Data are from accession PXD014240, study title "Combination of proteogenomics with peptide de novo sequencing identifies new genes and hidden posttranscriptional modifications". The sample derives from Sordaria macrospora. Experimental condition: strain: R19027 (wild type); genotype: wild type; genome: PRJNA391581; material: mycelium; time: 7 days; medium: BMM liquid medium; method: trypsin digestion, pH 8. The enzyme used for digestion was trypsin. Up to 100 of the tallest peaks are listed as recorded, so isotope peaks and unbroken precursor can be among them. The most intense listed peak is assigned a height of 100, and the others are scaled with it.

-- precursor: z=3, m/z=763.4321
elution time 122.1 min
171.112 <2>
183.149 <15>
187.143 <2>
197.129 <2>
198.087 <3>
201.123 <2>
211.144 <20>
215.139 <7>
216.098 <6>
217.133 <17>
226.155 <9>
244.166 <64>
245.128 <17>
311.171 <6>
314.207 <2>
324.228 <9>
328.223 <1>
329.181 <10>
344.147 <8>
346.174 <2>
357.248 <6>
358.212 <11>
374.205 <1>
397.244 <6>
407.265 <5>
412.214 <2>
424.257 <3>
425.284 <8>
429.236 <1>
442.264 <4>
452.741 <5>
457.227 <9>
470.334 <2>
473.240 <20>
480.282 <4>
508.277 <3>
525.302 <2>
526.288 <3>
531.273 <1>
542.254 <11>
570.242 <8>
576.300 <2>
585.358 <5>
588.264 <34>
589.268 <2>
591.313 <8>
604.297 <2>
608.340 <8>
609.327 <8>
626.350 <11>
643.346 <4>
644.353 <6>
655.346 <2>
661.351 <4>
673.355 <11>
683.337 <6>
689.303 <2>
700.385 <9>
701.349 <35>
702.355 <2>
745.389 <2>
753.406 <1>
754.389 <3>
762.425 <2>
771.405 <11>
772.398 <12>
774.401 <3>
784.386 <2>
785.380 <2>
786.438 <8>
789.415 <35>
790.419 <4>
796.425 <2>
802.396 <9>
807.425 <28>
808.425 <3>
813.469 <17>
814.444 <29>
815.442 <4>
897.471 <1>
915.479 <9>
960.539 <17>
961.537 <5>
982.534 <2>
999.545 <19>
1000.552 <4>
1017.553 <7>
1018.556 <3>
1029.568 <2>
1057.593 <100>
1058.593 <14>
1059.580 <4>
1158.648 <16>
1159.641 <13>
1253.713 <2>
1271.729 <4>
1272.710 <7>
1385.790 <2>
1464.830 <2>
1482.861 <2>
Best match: QSLLTTYPLLTPFIDDIIPK
Probability: 0.99
Also possible: none in contention
Formula: C109H174N22O31
Precursor error: +1.3 ppm
Stretches of unproven order: Q1-S2, P8-L9, P19-K20
Annotated peaks: y2 at 244.17 | y3 at 357.25 | y4 at 470.33 | y5 at 585.36 | y6 at 700.39 | y7 at 813.47 | y8 at 960.54 | y9 at 1057.59 | y10 at 1158.65 | y11 at 1271.73 | b2 at 216.10 | b3 at 329.18 | b4 at 442.26 | b6 at 644.35 | b7 at 807.43 | b9 at 1017.55 | y2-18 at 226.16 | y11-18 at 1253.71 | y13-17 at 1464.83 | y14-17^2 at 814.44 | b2-18 at 198.09 | b3-18 at 311.17 | b4-18 at 424.26 | b5-18 at 525.30 | b5-17 at 526.29 | b6-18 at 626.35 | b7-18 at 789.42 | b9-18 at 999.55 | int(PL-28) at 183.15 | int(LT-28) at 187.14 | int(LT-18) at 197.13 | int(SL) at 201.12 | int(PL) at 211.14 | int(LT) at 215.14 | int(PF-28) at 217.13 | int(PF) at 245.13 | int(SLL) at 314.21 | int(PLL) at 324.23 | int(LLT) at 328.22 | int(IDD) at 344.15 | int(TPF) at 346.17 | int(PFI) at 358.21 | int(YPL) at 374.21 | int(IDDI) at 457.23 | int(PFID) at 473.24 | int(PFIDD) at 588.26 | int(PFIDDI) at 701.35 | int(PFIDD)+i at 589.27 | int(PFIDDI)+i at 702.36 | b7-18+i at 790.42 | b7+i at 808.43 | y8+i at 961.54 | b9-18+i at 1000.55 | b9+i at 1018.56 | y9+i at 1058.59 | y10+i at 1159.64